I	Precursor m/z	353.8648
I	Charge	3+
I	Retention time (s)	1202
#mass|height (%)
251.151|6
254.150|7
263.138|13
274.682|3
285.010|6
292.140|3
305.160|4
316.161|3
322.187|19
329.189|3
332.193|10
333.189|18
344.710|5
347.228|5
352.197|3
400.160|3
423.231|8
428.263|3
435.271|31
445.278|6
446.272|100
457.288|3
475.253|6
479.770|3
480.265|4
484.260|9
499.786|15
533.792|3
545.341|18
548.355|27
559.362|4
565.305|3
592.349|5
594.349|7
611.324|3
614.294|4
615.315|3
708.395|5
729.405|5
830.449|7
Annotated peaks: 347.23 = y3 | 352.20 = b3 | 423.23 = y7++ | 479.77 = y8++ | 614.29 = b5 | 708.40 = y6
Top hit: TLHFDVTVK
Match confidence: 0.90
Elemental formula: C49H78N12O14; Matched intensity: 7%; Bonds covered: 5 of 8; Observed mass: 1058.573 Da
Likely co-fragmented peptide: AIYVHTHFLGGAK (4+), giving 332.19 = y4 | 445.28 = y5 | 592.35 = y6 | 729.41 = y7 | 830.45 = y8

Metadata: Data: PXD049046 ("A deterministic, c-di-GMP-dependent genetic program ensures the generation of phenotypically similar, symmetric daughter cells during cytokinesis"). Origin (species): Myxococcus xanthus. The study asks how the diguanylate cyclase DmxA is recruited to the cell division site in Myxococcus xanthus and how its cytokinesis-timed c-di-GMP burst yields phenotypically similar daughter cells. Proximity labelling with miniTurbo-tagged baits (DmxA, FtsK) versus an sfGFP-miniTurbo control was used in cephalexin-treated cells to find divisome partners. The sample: material: cells; treatment: biotin 100 µM and cephalexin 35 µg/ml; time: 4 h; medium: 1% CTT liquid medium; extract: streptavidin enrichment of biotinylated proteins, on-bead tryptic digest. The protein sample was treated with trypsin for digestion. Acquired on Orbitrap Exploris 480 with HCD.